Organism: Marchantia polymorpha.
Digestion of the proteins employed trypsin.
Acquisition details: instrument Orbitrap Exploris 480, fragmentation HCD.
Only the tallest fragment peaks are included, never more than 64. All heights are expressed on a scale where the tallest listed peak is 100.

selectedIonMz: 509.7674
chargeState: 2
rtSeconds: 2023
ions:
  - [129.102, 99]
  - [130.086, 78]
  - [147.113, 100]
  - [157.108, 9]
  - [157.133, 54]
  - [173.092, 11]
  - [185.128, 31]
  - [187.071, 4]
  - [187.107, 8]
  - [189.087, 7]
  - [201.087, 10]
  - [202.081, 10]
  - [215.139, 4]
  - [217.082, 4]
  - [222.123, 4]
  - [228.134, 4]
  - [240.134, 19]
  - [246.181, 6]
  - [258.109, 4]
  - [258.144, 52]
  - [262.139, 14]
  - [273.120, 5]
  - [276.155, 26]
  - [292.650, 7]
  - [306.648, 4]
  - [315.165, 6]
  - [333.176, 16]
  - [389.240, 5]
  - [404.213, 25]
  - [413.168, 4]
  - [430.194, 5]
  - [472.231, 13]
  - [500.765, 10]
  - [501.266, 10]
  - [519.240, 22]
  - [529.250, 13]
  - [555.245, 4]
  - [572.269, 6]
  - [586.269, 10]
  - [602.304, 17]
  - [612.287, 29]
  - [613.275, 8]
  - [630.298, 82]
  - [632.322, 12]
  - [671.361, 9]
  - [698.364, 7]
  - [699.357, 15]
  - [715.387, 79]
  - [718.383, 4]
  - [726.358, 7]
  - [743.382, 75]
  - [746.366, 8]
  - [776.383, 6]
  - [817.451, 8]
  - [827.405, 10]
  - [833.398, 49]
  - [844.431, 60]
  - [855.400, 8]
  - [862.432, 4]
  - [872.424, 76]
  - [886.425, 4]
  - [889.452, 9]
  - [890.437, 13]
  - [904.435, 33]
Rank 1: RWEGTLEK, 99%
Elemental formula: C45H71N13O14 | Theoretical neutral mass: 1017.5243 Da | Error: -4.0 ppm | Matched intensity: 64% | Cleavages seen: 6 of 7 | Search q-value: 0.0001 | Neutral mass: 1017.520 Da
Fragment ions: 129.102 y1-H2O; 130.086 y1-NH3; 147.113 y1; 187.071 int. EG; 215.139 int. TL; 258.144 y2-H2O; 276.155 y2; 306.648 b5-H2O^2; 389.240 y3; 472.231 b3; 500.765 prec-H2O^2; 501.266 prec-H2O^2 iso1; 529.250 b4; 602.304 a5; 612.287 b5-H2O; 613.275 b5-NH3; 630.298 b5; 715.387 a6; 726.358 b6-NH3; 743.382 b6; 844.431 a7; 855.400 b7-NH3; 862.432 y7; 872.424 b7
Looks chimeric with: IASNLDAADK (2+, m/z 509.26): 185.128 b2; 262.139 y2; 333.176 y3; 404.213 y4; 519.240 y5; 632.322 y6; 746.366 y7; 833.398 y8; 904.435 y9